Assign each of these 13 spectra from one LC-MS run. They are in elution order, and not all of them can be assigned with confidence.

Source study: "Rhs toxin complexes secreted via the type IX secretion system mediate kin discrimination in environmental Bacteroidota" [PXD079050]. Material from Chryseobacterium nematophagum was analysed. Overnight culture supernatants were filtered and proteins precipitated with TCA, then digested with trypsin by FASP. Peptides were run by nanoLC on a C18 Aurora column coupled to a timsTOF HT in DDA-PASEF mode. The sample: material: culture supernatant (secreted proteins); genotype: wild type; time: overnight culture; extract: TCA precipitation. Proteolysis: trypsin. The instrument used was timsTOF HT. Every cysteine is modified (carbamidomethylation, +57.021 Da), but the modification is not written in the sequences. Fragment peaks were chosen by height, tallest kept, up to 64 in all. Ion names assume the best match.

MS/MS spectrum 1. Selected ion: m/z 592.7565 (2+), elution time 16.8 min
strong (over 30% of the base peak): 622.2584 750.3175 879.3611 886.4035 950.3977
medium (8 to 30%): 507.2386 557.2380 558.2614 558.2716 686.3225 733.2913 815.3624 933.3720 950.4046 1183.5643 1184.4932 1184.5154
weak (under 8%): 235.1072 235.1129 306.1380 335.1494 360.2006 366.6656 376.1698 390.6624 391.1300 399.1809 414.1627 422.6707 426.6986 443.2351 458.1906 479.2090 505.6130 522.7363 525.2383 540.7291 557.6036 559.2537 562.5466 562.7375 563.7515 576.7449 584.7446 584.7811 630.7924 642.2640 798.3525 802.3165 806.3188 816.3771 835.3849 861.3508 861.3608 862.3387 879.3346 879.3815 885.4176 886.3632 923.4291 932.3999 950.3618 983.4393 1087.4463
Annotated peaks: 360.2006 y3 +QGR | 507.2386 y4 +M(ox) | 622.2584 y5 +D | 750.3175 y6 +Q | 879.3611 y7 +E | 950.3977 y8 +A | 557.2380 y9 2+ +Y | 235.1072 b2 +AY | 443.2351 y4-CH4SO | 558.2614 y5-CH4SO | 686.3225 y6-CH4SO | 733.2913 y6-NH3 | 815.3624 y7-CH4SO | 861.3508 y7-H2O | 862.3387 y7-NH3 | 886.4035 y8-CH4SO | 932.3999 y8-H2O | 933.3720 y8-NH3 | 525.2383 y9-CH4SO 2+ | 1184.4932 p | 391.1300 internal QDM(ox)
Rank 1: AYAEQDM(ox)QGR (prob. 99%)
Molecular formula: C47H73N15O19S | Monoisotopic mass: 1183.4928 Da | Bond coverage: 7 of 9 | Order not fixed by the main ion series: Q8-R10

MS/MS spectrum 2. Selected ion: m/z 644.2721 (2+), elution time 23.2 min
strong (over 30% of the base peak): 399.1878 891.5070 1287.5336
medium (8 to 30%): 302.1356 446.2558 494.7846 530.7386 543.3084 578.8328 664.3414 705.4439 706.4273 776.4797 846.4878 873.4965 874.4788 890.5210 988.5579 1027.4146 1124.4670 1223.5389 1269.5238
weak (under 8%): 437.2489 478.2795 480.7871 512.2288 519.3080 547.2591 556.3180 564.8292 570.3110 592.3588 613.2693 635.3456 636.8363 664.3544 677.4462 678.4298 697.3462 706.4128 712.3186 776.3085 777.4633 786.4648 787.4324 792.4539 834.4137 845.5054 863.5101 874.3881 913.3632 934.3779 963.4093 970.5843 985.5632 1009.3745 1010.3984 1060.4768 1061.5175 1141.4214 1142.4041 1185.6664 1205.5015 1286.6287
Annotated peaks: 776.3085 y6 | 913.3632 y7 +H | 1027.4146 y8 +N | 1124.4670 y9 +P | 512.2288 b4 | 1010.3984 b8 | 1141.4214 b9 +M | 712.3186 y6-CH4SO | 1287.5336 p
Rank 1: YPNHYM(ox)GMMK (prob. 60%); or YPNHYMGM(ox)MK (prob. 15%); or YPNHYMGMM(ox)K (prob. 15%)
Positional isomers that this scan does not fully resolve.

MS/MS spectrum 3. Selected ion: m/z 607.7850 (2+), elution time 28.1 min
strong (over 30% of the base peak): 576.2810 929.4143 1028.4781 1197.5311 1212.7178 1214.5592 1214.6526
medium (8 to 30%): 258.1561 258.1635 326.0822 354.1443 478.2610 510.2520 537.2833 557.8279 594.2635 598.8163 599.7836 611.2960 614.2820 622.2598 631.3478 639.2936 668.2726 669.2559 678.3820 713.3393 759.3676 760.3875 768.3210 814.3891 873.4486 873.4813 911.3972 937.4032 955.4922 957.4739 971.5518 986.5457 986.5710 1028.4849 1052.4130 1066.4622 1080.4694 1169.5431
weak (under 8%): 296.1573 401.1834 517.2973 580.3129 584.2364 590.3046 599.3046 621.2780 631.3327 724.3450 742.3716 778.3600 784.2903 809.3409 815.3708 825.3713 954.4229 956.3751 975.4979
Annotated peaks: 576.2810 y4 | 713.3393 y5 +H | 814.3891 y6 +T | 929.4143 y7 +D | 1028.4781 y8 +V | 401.1834 b3 +WVD | 639.2936 b5 +TH | 825.3713 b6 +W | 954.4229 b7 +E | 911.3972 y7-H2O | 621.2780 b5-H2O | 258.1635 a2 | 611.2960 a5 | 1214.5592 p | 354.1443 internal DTH
Rank 1: WVDTHWENK (prob. 99%)
Molecular formula: C56H75N15O16 | Monoisotopic mass: 1213.5516 Da | Bond coverage: 7 of 8 | Order not fixed by the main ion series: N8-K9

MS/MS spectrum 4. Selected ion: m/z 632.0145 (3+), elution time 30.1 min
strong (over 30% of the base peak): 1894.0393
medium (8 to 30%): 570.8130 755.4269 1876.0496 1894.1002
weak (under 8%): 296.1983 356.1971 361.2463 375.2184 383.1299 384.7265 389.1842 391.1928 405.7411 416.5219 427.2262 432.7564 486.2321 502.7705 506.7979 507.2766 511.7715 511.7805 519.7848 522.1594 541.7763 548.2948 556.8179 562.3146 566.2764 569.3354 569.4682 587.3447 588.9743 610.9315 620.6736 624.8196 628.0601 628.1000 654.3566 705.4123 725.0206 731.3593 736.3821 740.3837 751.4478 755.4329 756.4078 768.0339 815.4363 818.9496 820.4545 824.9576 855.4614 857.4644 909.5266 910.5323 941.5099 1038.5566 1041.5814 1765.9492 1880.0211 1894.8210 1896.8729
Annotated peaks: 587.3447 y5 | 755.4269 y7 +PA | 818.9496 y15 2+ | 1765.9492 y16 +E | 389.1842 b3 +KEM | 486.2321 b4 +P | 356.1971 b6 2+ +KP | 909.5266 b8 +VV | 1038.5566 b9 +E | 519.7848 b9 2+ | 654.3566 b12 2+ +TPA | 569.3354 y5-H2O | 815.4363 b15-NH3 2+ | 1894.0393 p
Rank 1: KEMPKPVVETPAPIETK (prob. 90%)
Molecular formula: C85H144N20O26S | Monoisotopic mass: 1893.0281 Da | Bond coverage: 9 of 16 | Order not fixed by the main ion series: K5-P6, P11-A12, P13-K17

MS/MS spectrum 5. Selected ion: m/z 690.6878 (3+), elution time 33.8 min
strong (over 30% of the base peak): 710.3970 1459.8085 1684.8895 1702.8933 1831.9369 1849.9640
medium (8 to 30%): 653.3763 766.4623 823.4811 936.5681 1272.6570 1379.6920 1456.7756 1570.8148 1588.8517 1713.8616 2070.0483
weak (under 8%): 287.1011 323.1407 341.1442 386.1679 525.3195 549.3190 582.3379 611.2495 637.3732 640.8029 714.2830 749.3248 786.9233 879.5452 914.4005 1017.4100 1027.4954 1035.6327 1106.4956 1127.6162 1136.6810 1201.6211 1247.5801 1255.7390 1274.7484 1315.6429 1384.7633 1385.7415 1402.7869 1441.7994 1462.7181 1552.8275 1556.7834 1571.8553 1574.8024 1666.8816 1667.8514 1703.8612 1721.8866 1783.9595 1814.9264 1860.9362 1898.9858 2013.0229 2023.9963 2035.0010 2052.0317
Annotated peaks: 1201.6211 y11 | 1272.6570 y12 +A | 1385.7415 y13 +I | 1456.7756 y14 +A | 1684.8895 y16 +ID | 1783.9595 y17 +V | 1898.9858 y18 +D | 2013.0229 y19 +N | 287.1011 b3 +GND | 386.1679 b4 +V | 1666.8816 y16-H2O | 1667.8514 y16-NH3 | 2070.0483 p
Rank 1: GNDVIDAIANTEKGANDKPK (prob. 90%)
Molecular formula: C86H144N26O33 | Monoisotopic mass: 2069.0389 Da | Bond coverage: 8 of 19 | Order not fixed by the main ion series: I5-D6, N10-K20

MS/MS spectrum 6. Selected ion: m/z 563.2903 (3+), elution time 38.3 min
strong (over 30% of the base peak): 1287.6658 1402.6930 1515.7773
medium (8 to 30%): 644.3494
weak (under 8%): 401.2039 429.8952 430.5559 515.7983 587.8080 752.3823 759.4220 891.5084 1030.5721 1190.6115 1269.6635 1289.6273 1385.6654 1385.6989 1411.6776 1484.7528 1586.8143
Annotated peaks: 1030.5721 y9 | 515.7983 y9 2+ | 1190.6115 y10 +C | 1287.6658 y11 +P | 1402.6930 y12 +D | 1515.7773 y13 +I | 1586.8143 y14 +A | 401.2039 b4 | 1269.6635 y11-H2O | 1385.6654 y12-NH3
Rank 1: TAIDPCPSGFRLPTR (prob. 90%)
Molecular formula: C73H118N22O22S | Monoisotopic mass: 1686.8512 Da | Bond coverage: 6 of 14 | Order not fixed by the main ion series: P7-R15

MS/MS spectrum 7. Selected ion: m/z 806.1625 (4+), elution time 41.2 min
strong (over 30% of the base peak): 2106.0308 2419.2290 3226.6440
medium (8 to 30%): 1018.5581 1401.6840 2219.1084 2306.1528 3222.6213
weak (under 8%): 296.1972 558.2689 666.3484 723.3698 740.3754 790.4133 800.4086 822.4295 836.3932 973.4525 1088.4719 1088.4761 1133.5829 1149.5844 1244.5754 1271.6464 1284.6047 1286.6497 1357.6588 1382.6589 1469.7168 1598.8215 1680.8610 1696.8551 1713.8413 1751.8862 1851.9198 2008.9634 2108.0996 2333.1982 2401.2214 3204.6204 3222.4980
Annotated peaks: 1680.8610 y14 | 1751.8862 y15 +A | 2333.1982 y20 | 558.2689 b10 2+ | 1244.5754 b11 +E | 1357.6588 b12 +I | 2219.1084 y19-NH3
Rank 1: HTHKVDGNPEEILAQNSYNELSQLQTKK (prob. 60%)

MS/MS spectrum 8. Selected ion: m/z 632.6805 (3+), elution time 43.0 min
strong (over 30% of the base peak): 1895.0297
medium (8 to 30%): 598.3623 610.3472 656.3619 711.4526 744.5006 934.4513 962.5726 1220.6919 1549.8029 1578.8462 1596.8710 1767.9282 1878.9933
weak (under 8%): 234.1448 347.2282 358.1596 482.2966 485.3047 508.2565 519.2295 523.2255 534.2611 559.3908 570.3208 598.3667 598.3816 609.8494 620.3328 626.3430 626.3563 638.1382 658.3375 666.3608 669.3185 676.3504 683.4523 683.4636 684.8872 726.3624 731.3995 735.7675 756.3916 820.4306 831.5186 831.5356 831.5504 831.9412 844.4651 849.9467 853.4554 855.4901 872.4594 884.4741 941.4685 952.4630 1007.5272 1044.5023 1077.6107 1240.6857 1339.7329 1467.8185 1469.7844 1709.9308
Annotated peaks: 234.1448 y2 +SK | 347.2282 y3 +I | 559.3908 y5 +LV | 744.5006 y7 +GK | 831.5356 y8 +S | 962.5726 y9 +M | 1077.6107 y10 +D | 1339.7329 y12 +VY | 1767.9282 y16 | 884.4741 y16 2+ | 656.3619 b6 | 934.4513 b8 +YD | 669.3185 b12 2+ | 1549.8029 b14 +LV | 831.9412 b15 2+ +I | 726.3624 y13-NH3 2+ | 358.1596 internal DIE
Rank 1: KADIEVYDMSGKLVISK (prob. 99%)
Molecular formula: C84H142N20O27S | Monoisotopic mass: 1895.0074 Da | Bond coverage: 10 of 16 | Order not fixed by the main ion series: A2-E5, G11-K12, L13-V14, S16-K17

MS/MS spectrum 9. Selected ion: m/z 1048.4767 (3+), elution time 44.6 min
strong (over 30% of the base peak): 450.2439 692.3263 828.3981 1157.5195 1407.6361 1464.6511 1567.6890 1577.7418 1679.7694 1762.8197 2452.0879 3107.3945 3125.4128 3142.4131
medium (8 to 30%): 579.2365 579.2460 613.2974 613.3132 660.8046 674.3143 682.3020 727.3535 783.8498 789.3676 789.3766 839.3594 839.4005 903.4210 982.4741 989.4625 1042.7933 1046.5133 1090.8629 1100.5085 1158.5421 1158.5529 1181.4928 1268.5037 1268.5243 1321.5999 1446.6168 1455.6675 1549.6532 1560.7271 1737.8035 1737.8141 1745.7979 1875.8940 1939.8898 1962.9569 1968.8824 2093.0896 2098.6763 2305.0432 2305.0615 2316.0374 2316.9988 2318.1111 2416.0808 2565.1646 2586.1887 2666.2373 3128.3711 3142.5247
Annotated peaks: 450.2439 y4 | 613.3132 y5 +Y | 727.3535 y6 +N | 828.3981 y7 +T | 1100.5085 y10 +SNA | 1157.5195 y11 +G | 660.8046 y12 2+ +Y | 1407.6361 y13 +S | 1464.6511 y14 +G | 1577.7418 y15 +I | 789.3676 y15 2+ | 1762.8197 y17 +GQ | 1875.8940 y18 +L | 1962.9569 y19 +S | 2305.0615 y22 +NNN | 2452.0879 y23 +M(ox) | 2565.1646 y24 +L | 2666.2373 y25 +T | 579.2365 b5 | 692.3263 b6 +L | 839.3594 b7 +M(ox) | 1181.4928 b10 +NNN | 1268.5243 b11 +S | 1679.7694 b15 | 2316.0374 b22 | 1446.6168 y14-H2O | 1560.7271 y15-NH3 | 1745.7979 y17-NH3 | 674.3143 b6-H2O | 1549.6532 b14-NH3 | 1968.8824 b18-H2O | 1042.7933 p-NH3 3+
Rank 1: AEYNTLM(ox)NNNSLGQIGSYGSNATNYGFAR (prob. 99%)
Molecular formula: C133H199N39O48S | Monoisotopic mass: 3142.4050 Da | Bond coverage: 17 of 28 | Order not fixed by the main ion series: A1-N4, G13-Q14, S20-A22, G26-R29

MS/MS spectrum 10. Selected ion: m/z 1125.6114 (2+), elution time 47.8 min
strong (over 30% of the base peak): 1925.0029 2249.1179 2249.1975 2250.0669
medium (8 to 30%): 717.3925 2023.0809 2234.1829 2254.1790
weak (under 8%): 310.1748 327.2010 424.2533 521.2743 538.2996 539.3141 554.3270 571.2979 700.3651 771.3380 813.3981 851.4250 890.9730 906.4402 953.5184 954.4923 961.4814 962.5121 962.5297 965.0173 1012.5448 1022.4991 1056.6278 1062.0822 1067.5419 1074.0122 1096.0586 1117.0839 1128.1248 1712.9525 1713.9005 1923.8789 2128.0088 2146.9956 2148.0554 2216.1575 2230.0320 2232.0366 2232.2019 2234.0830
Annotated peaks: 554.3270 y5 | 717.3925 y6 +Y | 1056.6278 y9 +ILI | 962.5121 y17 2+ | 2023.0809 y18 +V | 327.2010 b3 +QVV | 424.2533 b4 +P | 538.2996 b5 +N | 700.3651 y6-NH3 | 953.5184 y17-H2O 2+ | 310.1748 b3-NH3 | 521.2743 b5-NH3 | 961.4814 b9-NH3 | 1117.0839 p-NH3 2+
Rank 1: QVVPNPTNQTDILIYPNPVK (prob. 90%)
Molecular formula: C102H164N26O31 | Monoisotopic mass: 2249.2056 Da | Bond coverage: 7 of 19 | Order not fixed by the main ion series: Q1-V2, P6-D11, P16-K20

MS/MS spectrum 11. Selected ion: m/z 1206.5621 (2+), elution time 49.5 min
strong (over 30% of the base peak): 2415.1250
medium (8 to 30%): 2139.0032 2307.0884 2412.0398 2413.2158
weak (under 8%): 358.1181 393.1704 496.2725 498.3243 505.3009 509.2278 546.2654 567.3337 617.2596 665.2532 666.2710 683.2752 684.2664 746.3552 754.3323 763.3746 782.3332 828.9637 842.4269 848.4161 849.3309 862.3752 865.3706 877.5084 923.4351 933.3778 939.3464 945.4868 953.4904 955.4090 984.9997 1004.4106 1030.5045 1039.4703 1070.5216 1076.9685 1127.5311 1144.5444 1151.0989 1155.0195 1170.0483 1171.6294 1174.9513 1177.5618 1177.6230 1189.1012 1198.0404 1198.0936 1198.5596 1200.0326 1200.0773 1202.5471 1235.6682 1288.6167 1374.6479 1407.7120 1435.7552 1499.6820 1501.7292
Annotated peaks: 505.3009 y5 | 1501.7292 y13 | 2139.0032 y18 | 1127.5311 y19 2+ +D | 683.2752 b6 | 782.3332 b7 +V | 1039.4703 b9 +EK | 1202.5471 b10 +Y | 1076.9685 b19 2+ | 2307.0884 y20-H2O | 665.2532 b6-H2O | 1499.6820 b13-H2O | 1198.0404 p-NH3 2+
Rank 1: SADFFDVEKYPSMEFNSASIK (prob. 90%)
Molecular formula: C109H158N24O36S | Monoisotopic mass: 2411.0991 Da | Bond coverage: 9 of 20 | Order not fixed by the main ion series: S1-A2, F4-D6, P11-N16, S17-S19, I20-K21

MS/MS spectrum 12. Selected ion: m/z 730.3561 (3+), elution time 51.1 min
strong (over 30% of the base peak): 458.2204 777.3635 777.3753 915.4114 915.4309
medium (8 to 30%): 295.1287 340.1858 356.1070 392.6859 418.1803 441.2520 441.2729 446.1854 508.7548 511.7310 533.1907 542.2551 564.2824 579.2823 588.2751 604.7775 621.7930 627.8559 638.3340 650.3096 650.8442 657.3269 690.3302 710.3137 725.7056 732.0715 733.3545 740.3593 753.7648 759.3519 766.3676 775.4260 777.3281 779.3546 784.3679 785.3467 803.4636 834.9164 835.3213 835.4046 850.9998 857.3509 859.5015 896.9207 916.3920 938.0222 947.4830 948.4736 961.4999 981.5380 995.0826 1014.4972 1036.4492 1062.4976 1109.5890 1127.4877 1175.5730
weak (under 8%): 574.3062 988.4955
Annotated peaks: 690.3302 y6 | 777.3635 y7 +S | 947.4830 y9 +GI | 1062.4976 y10 +D | 1175.5730 y11 +L | 784.3679 b7 | 392.6859 b7 2+ | 915.4114 b8 +M | 1014.4972 b9 +V | 564.2824 b10 2+ +L | 621.7930 b11 2+ +D | 650.3096 b12 2+ +G | 759.3519 y7-H2O | 579.2823 y11-H2O 2+ | 766.3676 b7-H2O
Rank 1: GHSQNFLMVLDGISEEDAVK (prob. 90%)
Molecular formula: C94H149N25O33S | Monoisotopic mass: 2188.0470 Da | Bond coverage: 8 of 19 | Order not fixed by the main ion series: G1-L7, E15-K20

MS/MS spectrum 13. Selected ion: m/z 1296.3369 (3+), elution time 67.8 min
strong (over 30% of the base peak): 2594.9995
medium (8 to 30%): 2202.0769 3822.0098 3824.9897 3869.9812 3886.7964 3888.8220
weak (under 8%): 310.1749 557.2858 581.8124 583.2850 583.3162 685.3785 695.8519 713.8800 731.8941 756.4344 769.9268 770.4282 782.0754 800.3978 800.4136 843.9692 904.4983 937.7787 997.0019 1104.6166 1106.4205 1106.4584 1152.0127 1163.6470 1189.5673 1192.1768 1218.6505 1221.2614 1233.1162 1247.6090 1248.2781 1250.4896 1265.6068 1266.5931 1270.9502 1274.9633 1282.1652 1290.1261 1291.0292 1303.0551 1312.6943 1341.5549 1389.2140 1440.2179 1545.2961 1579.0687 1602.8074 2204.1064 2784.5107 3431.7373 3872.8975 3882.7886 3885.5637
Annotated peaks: 310.1749 y2 +YK | 2202.0769 y19 | 3431.7373 y30 | 557.2858 b5 | 685.3785 b6 +K | 800.4136 b7 +D | 769.9268 b14 2+
Rank 1: LINDTKDPITSINLFPNPVIDILHVTNM(ox)TSEDYK (prob. 60%)